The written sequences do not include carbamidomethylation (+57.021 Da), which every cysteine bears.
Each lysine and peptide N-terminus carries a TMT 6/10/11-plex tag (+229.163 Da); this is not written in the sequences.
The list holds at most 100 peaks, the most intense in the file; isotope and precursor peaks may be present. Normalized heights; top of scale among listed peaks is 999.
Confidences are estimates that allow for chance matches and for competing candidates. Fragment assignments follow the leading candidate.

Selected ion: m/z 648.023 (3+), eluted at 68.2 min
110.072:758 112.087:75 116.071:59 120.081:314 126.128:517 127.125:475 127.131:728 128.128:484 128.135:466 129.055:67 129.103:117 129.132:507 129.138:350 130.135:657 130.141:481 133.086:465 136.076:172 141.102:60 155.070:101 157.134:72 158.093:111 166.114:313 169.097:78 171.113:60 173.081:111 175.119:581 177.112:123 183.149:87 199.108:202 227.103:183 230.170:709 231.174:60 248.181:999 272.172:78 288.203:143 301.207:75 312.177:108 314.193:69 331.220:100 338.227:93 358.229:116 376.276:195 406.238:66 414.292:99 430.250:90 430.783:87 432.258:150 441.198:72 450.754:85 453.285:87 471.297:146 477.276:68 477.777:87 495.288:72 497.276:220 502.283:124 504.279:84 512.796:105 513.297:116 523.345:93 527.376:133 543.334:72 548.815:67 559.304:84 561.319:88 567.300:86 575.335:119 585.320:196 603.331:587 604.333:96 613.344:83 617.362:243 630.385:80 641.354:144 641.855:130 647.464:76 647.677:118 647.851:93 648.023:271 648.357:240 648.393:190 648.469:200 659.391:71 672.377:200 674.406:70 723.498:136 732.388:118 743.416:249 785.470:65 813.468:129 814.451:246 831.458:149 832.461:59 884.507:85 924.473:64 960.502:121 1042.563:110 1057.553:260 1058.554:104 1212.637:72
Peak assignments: y1 +R (175.119), y2 +R (331.220), y2(2+) (166.114), y8(2+) (450.754), b1 +A (301.207), b2 +E (430.250), b3 +L (543.334), b4 +E (672.377), b5 +A (743.416), b6 +A (814.451), b8 +LD (1042.563), y1-17 (158.093), y2-17 (314.193), y5-17 (613.344), precursor(3+) (648.023), R-17 immonium (112.087), whole tag (230.170), tag reporter (126.128), tag reporter (127.125), tag reporter (127.131), tag reporter (128.128), tag reporter (128.135), tag reporter (129.132), tag reporter (129.138), tag reporter (130.135), tag reporter (130.141), whole tag isotope (231.174), precursor(3+) isotope (648.357)
Candidates, best first:
  AELEAALDQAAALDRR 0.98
Mods: only the fixed ones
Formula: C79[13C]4H141N24[15N]O28
Calculated mass: 1941.0482 Da
Bonds covered: 9 of 15
Taxon: Synechococcus elongatus
Measured neutral mass: 1941.047 Da
Order taken from the database: L7-D8, Q9-D14
Probably mixed in: AIIPVHLFGHPAAM(ox)SEIMAIAR [z=4] - b2 (414.292), b3 (527.376), y5 (561.319), y6 (674.406), b5 (723.498)

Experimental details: The sample is from Synechococcus elongatus PCC 7942 = FACHB-805. Sample conditions: strain: PCC 7942; method: TMT labelling, nanoLC-MS/MS Q Exactive HF-X, HCD DDA; mixed conditions: uninduced, 2 h induced, 4 h induced degron system (3 replicates each). Digestion of the proteins employed trypsin.